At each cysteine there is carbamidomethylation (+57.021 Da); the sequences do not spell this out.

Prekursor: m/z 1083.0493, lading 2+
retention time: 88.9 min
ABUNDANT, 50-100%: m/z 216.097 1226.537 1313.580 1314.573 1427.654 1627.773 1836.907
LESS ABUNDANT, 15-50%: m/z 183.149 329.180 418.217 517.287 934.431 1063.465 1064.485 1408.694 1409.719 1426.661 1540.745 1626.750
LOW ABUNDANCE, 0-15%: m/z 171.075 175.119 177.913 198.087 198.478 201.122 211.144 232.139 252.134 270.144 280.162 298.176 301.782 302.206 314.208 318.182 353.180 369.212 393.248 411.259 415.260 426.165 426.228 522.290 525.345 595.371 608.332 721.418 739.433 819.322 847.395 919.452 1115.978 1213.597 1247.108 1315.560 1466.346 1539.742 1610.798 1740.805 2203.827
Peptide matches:
  TNLPISLLSYESTNDVWGR: confident
Mods: none
Calculated monoisotopic mass: 2164.0800 Da
Mass error: +1.8 ppm
Share of listed intensity explained: 66%
Bonds covered: 15 of 18
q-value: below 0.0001
From protein: amidase (SMACR_01628, A0A8S8ZWM5)
Location: 160-178
Protein's organism: Sordaria macrospora
Order not shown by the fragments: T1-N2, T13-D15
Peak assignments: y11+ isotope = 1314.573, y16+ = 1836.907, b2+ = 216.097, y11+ = 1313.580, y10+ = 1226.537, y8+ = 934.431, y12+ = 1426.661, y4+ = 517.287, y14+ = 1626.750, internal LP-CO = 183.149, y9+ = 1063.465, y3+ = 418.217, b3+ = 329.180, internal PIS = 298.176, internal LP = 211.144, y13+ = 1539.742, y2+ = 232.139, internal LPIS = 411.259, b7+ = 739.433, b6-H2O+ = 608.332, internal PIS-H2O = 280.162, y1+ = 175.119, y7+ = 847.395, b4+ = 426.228, b5-NH3+ = 522.290, internal IS = 201.122, b7-H2O+ = 721.418, internal ISL = 314.208, b2-H2O+ = 198.087

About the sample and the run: The specimen is from Sordaria macrospora. Sample details: strain: R19027 (wild type); genotype: wild type; genome: PRJNA391581; material: mycelium; time: 7 days; medium: BMM liquid medium; method: trypsin digestion, pH 8. Digest: trypsin.